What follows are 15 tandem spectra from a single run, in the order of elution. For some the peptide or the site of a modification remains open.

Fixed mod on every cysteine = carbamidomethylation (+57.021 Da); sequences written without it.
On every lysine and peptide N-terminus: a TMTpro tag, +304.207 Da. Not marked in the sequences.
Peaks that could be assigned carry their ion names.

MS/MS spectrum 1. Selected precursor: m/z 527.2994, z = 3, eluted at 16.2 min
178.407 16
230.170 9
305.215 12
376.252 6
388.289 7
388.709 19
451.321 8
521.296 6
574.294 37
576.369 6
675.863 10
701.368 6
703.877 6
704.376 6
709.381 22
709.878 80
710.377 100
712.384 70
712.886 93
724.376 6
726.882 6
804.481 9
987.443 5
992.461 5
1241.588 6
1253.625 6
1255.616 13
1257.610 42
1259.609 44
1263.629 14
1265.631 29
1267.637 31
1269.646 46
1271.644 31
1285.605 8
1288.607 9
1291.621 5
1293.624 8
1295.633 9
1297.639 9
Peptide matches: none found
Observed mass: 1578.876 Da

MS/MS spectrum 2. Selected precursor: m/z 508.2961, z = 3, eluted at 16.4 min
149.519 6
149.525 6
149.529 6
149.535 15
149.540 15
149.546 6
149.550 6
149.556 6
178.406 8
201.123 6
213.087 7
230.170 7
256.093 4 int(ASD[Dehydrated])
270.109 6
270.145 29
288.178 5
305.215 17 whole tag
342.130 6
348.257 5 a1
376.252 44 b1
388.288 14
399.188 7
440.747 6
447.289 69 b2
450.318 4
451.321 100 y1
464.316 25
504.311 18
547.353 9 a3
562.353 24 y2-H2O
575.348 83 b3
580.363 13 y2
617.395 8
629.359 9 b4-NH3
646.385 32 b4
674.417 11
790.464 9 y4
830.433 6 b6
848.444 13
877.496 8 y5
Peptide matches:
1) AAQASD[Dehydrated]LEK (prob. 0.35)
2) AAQASDLE[Dehydrated]K (prob. 0.25)
3) AAQAS[Dehydrated]DLEK (prob. 0.10)
Localization is not certain.
Observed mass: 1521.866 Da

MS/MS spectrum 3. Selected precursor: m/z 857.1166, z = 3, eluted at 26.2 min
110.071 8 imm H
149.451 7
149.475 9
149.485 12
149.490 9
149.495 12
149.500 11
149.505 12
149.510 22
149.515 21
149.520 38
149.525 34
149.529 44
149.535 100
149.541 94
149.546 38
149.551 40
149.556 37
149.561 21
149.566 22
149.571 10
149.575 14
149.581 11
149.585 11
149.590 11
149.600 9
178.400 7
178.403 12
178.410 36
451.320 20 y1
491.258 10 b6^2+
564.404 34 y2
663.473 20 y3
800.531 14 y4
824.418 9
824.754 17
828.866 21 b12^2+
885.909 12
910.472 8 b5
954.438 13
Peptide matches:
1) Q[Ammonia-loss]QTQHAVEGDCDIHVLK (prob. 0.15)
2) QQ[Ammonia-loss]TQHAVEGDCDIHVLK (prob. 0.15)
3) QQTQ[Ammonia-loss]HAVEGDCDIHVLK (prob. 0.15)
Localization is not certain.
Observed mass: 2568.328 Da

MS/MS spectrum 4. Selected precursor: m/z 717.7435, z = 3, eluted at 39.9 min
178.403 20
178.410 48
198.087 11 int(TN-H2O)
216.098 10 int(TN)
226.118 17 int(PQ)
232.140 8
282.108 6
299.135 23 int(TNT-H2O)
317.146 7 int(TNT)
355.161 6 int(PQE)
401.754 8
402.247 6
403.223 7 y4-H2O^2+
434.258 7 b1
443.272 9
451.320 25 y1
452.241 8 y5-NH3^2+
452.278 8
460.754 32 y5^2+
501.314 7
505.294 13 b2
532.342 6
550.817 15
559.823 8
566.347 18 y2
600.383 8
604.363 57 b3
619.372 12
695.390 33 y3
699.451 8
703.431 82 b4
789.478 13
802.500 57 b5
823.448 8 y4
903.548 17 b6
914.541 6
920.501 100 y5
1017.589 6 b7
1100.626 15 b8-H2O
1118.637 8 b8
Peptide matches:
1) EAVVVTNTIPQEDK (prob. 0.99)
Molecular formula: C82[13C]14H161N19[15N]4O31
Intensity explained: 74%
Observed mass: 2150.209 Da

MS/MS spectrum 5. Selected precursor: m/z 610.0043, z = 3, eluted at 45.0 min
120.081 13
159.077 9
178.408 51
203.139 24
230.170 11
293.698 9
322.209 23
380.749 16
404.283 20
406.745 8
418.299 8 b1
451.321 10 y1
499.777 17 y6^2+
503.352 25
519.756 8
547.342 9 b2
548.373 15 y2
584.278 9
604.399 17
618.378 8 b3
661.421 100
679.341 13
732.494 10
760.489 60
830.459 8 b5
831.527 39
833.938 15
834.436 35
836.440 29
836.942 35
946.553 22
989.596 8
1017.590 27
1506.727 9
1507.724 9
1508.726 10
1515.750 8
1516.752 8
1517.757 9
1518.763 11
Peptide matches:
1) LEAPDADELPK and a sodium ion in place of a proton (+21.982 Da), position not fixed by the fragments (prob. 0.40)
Observed mass: 1826.991 Da

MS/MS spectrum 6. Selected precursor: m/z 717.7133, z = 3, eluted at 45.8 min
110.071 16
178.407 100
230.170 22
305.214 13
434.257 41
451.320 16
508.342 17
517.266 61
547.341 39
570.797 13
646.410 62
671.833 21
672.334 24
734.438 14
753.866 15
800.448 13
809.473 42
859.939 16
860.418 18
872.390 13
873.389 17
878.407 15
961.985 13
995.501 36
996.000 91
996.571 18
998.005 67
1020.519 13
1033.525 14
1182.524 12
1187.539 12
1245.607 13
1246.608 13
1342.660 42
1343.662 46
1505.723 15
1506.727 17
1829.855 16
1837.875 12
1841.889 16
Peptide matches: no peptide assigned
Observed mass: 2150.118 Da

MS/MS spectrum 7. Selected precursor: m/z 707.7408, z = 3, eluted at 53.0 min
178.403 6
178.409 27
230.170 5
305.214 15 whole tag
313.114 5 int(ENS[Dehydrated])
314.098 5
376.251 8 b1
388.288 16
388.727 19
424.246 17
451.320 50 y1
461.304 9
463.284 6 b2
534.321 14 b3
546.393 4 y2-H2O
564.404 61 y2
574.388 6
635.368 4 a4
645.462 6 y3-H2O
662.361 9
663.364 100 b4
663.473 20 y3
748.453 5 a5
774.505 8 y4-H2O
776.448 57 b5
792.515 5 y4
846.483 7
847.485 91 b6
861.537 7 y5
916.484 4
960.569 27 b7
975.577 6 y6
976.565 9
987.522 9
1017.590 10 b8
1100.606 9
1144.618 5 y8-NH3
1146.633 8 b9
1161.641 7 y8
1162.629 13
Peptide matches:
1) ASAELALGENS[Dehydrated]EVLK (prob. 0.80)
2) ASAELALGENSE[Dehydrated]VLK (prob. 0.05)
Localization is not certain.
Observed mass: 2120.201 Da

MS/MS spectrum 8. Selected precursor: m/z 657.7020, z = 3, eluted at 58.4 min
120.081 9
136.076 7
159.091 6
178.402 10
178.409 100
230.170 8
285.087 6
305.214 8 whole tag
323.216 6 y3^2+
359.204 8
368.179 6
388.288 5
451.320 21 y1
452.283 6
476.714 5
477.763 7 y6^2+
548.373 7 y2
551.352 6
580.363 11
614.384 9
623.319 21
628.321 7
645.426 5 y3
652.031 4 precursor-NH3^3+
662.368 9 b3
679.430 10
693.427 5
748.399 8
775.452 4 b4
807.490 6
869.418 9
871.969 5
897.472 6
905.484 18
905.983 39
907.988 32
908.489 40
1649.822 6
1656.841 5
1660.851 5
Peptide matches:
1) VEELIESEAPPK and a sodium ion in place of a proton (+21.982 Da), position not fixed by the fragments (prob. 0.40)
Observed mass: 1970.084 Da

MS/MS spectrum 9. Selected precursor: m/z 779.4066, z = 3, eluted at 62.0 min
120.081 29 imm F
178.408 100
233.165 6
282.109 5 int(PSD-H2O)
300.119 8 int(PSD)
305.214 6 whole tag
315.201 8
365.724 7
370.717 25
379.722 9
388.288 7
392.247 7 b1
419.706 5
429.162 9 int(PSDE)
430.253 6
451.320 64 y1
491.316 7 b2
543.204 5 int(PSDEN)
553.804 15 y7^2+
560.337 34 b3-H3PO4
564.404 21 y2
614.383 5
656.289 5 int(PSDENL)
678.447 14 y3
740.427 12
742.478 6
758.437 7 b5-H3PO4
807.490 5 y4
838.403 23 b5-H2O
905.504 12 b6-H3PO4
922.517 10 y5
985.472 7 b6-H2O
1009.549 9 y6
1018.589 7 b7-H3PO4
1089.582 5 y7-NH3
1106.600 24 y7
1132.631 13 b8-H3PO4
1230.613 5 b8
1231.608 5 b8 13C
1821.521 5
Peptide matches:
1) SVS[Phospho]PTFLNPSDENLK (prob. 0.99)
Molecular formula: C88[13C]14H165N20[15N]4O35P
Intensity explained: 64%
Observed mass: 2335.198 Da

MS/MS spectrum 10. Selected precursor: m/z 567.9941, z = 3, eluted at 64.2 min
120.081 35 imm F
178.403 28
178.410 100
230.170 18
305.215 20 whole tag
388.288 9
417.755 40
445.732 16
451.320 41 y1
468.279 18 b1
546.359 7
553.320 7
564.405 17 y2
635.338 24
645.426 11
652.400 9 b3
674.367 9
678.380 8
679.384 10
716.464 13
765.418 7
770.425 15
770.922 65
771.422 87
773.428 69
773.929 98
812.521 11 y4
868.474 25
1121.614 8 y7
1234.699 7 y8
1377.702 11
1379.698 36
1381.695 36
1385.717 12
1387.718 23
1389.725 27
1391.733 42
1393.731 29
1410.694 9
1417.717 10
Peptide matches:
1) YIATDFTLK with a sodium ion in place of a proton (+21.982 Da) (unlocalised) (prob. 0.40)
Observed mass: 1700.960 Da

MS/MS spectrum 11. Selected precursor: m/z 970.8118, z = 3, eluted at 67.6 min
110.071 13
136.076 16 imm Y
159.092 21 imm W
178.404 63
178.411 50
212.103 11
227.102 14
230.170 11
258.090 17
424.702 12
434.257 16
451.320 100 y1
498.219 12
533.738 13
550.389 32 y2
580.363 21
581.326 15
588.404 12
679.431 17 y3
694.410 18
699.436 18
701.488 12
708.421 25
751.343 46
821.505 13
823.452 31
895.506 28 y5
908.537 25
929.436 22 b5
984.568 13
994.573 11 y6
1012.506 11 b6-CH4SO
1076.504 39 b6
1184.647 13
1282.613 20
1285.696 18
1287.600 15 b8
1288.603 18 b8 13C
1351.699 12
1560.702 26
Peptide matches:
1) M[Oxidation]GQYEFPNPEWSEVSEEVK isolated at M+1 (prob. 0.90)
Molecular formula: C118[13C]14H195N25[15N]4O42S
Intensity explained: 37%
Observed mass: 2909.414 Da (M+1 peak)

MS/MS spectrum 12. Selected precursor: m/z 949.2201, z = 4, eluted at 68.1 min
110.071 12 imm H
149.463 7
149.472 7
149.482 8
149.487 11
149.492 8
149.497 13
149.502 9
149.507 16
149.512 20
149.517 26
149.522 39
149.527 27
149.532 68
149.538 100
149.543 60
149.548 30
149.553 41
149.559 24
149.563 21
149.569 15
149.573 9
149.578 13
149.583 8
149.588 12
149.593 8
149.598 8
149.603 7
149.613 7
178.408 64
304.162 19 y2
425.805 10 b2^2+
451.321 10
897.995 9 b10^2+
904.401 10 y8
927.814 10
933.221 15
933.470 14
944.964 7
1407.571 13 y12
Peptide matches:
1) LKPLM[Oxidation]DVDEEIQNHVMEENGIGEEDER isolated at M+1 (prob. 0.55)
Observed mass: 3792.851 Da (M+1 peak)

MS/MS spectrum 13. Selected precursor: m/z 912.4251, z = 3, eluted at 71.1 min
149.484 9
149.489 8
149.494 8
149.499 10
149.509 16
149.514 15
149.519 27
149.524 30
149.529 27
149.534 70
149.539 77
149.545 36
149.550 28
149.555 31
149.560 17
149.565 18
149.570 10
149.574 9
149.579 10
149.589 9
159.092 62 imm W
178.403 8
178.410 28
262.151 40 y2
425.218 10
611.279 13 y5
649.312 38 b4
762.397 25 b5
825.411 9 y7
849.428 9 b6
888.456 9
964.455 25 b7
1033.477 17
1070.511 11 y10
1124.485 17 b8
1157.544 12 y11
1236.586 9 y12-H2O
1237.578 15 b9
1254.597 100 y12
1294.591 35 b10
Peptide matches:
1) DGGDLSDCLGWPSSSATLSFDSR isolated at M+1 (prob. 0.99)
Molecular formula: C109[13C]7H177N29[15N]2O43S
Intensity explained: 44%
Observed mass: 2734.253 Da (M+1 peak)

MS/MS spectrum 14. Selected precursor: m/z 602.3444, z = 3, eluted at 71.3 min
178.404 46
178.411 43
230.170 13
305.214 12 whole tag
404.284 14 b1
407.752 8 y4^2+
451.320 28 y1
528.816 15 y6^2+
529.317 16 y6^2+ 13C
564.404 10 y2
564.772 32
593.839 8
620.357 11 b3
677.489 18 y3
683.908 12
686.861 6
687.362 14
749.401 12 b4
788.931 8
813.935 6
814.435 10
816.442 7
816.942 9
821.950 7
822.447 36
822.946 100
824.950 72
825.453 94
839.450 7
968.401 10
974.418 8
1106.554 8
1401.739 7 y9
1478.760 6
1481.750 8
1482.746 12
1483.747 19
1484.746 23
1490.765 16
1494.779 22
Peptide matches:
1) VSEEIEDIIK, carrying a sodium ion in place of a proton (+21.982 Da) at an undetermined site (prob. 0.90)
Observed mass: 1804.011 Da

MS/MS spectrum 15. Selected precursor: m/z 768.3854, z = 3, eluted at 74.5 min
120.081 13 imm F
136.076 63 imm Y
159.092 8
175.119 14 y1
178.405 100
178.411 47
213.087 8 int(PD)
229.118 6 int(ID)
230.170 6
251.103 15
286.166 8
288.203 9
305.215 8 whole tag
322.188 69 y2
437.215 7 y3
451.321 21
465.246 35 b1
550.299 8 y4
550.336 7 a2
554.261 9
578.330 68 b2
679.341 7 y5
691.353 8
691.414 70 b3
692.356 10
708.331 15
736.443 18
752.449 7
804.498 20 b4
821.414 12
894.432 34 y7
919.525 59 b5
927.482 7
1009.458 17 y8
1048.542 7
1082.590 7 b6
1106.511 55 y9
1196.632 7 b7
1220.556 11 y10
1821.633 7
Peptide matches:
1) CLLIDYNPDSQELDFR isolated at M+1 (prob. 0.99)
Molecular formula: C95[13C]7H157N23[15N]2O33S
Intensity explained: 65%
Observed mass: 2302.134 Da (M+1 peak)

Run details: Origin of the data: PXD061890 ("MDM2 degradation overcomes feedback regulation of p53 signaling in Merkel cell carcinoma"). Species: Homo sapiens. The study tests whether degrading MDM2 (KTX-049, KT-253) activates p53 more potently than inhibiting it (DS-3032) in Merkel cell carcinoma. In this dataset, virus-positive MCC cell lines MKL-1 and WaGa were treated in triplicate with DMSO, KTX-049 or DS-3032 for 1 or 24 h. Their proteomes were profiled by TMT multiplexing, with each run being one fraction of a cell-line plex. The proteins had been digested by trypsin. Tandem mass spectra were obtained on Orbitrap Fusion Lumos by means of HCD fragmentation.